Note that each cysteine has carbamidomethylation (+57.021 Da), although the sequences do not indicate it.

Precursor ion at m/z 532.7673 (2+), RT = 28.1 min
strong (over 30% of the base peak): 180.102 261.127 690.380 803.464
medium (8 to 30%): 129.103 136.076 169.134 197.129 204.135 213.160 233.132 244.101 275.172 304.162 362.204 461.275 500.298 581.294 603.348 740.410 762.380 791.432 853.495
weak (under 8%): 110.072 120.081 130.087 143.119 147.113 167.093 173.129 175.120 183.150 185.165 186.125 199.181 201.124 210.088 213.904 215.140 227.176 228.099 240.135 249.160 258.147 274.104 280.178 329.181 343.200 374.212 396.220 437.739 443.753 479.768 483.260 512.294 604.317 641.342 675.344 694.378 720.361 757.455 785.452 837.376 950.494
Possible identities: {"DGTPLAAYEK": "75%"}
Explained peaks:
* 147.11 = y1
* 581.29 = y5
* 694.38 = y6
* 791.43 = y7
* 396.22 = y7++
* 274.10 = b3
* 129.10 = y1-H2O
* 130.09 = y1-NH3
* 258.15 = y2-H2O
* 437.74 = y8-H2O++
* 136.08 = Y immonium

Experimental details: Sample origin: Danio rerio. Sample details: material: gastrointestinal tract. Proteolysis was carried out with trypsin. The fragmentation method was HCD, and the measurements were made on Q Exactive HF.